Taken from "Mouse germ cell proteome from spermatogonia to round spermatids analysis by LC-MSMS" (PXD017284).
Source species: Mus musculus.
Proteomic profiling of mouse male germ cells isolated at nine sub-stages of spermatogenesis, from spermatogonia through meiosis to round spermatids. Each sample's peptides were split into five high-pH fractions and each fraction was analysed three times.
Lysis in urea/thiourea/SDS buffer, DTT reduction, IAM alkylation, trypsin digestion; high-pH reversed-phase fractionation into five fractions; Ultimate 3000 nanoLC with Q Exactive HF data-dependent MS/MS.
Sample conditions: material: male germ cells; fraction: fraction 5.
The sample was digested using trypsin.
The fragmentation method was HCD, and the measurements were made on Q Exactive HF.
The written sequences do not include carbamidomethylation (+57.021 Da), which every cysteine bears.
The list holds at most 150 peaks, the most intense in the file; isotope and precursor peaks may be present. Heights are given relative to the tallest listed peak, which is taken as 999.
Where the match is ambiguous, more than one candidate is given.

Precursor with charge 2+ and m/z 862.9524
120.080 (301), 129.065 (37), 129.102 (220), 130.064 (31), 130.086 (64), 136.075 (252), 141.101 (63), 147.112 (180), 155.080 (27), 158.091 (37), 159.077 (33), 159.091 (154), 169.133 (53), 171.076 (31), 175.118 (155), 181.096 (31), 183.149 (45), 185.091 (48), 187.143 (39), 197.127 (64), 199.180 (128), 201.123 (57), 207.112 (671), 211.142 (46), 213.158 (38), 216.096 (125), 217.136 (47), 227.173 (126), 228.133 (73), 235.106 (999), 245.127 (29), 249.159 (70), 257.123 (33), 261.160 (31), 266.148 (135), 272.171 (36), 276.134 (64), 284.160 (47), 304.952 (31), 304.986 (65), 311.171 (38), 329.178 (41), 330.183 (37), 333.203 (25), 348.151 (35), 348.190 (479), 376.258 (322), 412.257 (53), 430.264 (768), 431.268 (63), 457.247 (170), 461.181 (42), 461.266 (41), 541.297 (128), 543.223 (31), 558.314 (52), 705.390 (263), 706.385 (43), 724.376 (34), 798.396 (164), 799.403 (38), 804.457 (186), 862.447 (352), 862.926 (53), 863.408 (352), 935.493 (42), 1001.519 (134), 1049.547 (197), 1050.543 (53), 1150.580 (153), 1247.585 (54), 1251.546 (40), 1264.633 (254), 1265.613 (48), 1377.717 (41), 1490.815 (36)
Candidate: SFLLNTNMVFQPSVK
Chance of being right: 99%
Next best: nothing close
Chemical formula: C79H125N19O22S
Calculated mass: 1723.8967 Da
Precursor error: -3.8 ppm
Share of listed intensity explained: 65%
Neutral mass: 1723.890 Da
Assignments:
  235.106 b2
  430.264 y4
  207.112 a2
  348.190 b3
  120.080 imm. F
  705.390 y6
  1264.633 y11
  129.102 y1-H2O
  1049.547 y9
  804.457 y7
  147.112 y1
  1150.580 y10
  266.148 PSV-H2O internal
  199.180 LL-CO internal
  541.297 y5-NH3
  227.173 LL internal
  216.096 NT internal
  228.133 LN internal
  276.134 FQ internal
  130.086 y1-NH3
  431.268 y4 13C
  1247.585 y11-NH3
  412.257 y4-H2O
  1050.543 y9 13C
  558.314 y5
  185.091 PS internal
  284.160 PSV internal
  461.181 NTNM internal
  935.493 y8
  329.178 LNT internal
  1377.717 y12
  461.266 b4
  311.171 LNT-H2O internal
  1490.815 y13
  261.160 FL internal